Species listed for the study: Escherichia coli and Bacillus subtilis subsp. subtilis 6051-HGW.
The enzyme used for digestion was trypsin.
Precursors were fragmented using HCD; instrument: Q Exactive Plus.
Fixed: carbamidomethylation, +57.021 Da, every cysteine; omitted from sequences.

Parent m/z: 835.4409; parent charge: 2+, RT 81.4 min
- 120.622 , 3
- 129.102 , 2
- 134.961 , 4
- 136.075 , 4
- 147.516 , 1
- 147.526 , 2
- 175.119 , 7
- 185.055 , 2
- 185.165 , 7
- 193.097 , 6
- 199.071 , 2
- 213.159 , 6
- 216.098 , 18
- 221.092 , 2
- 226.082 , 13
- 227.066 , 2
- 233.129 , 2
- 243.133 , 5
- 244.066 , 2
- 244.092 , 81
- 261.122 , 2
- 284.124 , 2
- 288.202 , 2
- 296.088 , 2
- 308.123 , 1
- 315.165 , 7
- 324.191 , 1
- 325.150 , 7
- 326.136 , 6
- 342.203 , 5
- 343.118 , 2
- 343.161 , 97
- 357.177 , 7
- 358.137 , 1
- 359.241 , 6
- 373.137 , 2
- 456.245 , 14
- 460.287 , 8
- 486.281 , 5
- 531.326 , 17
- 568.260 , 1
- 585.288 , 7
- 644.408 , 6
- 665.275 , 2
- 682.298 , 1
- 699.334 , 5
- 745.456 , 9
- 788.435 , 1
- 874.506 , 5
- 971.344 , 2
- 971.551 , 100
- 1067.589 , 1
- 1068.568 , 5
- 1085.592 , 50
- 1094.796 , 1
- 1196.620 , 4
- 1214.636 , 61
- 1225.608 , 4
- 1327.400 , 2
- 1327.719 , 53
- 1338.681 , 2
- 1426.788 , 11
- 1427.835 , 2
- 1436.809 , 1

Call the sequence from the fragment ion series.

The precursor, m/z 835.4409 with charge state 2+, has neutral mass 1668.867 Da.

y ions in order from the C-terminus, measured from water plus a proton (19.018):
y1 175.119: +156.101 = R
y2 288.202: +113.083 = L/I
y3 359.241: +71.039 = A
y4 460.287: +101.046 = T
y5 531.326: +71.039 = A
y6 644.408: +113.082 = L/I
y7 745.456: +101.048 = T
y8 874.506: +129.050 = E
y9 971.551: +97.045 = P
y10 1085.592: +114.041 = N
y11 1214.636: +129.044 = E
y12 1327.719: +113.083 = L/I
y13 1426.788: +99.069 = V
Remainder from the last y ion to MH+: 243.09 = maybe D + Q, or E + N, or G + W; order not shown

b ions read from the N-terminal end; the starting point is a proton (1.007):
b2 244.092: +243.085 = maybe D + Q, or E + N, or G + W; order not shown
b3 343.161: +99.069 = V
b4 456.245: +113.084 = L/I
b5 585.288: +129.043 = E
b6 699.334: +114.046 = N

What the steps support is [243.085]VLENPETLATALR; they leave the rest open. Mass does not tell L from I, so L stands for either.

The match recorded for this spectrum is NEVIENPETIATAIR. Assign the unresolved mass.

243.085: NE, 243.086 by calculation
Peptide mass: 1668.868 Da (calculated).

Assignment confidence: 99%
Ions assigned:
175.119 → y1
185.165 → int(VI-28)
213.159 → int(VI)
216.098 → a2
226.082 → b2-18
227.066 → b2-17
243.133 → int(IE)
244.092 → b2
288.202 → y2
315.165 → a3
324.191 → int(EVI-18)
325.150 → b3-18
326.136 → b3-17
342.203 → int(EVI)
343.161 → b3
357.177 → int(IEN)
359.241 → y3
456.245 → b4
460.287 → y4
486.281 → y9^2+
531.326 → y5
568.260 → b5-17
585.288 → b5
644.408 → y6
682.298 → b6-17
699.334 → b6
745.456 → y7
874.506 → y8
971.551 → y9
1067.589 → y10-18
1068.568 → y10-17
1085.592 → y10
1196.620 → y11-18
1214.636 → y11
1327.719 → y12
1426.788 → y13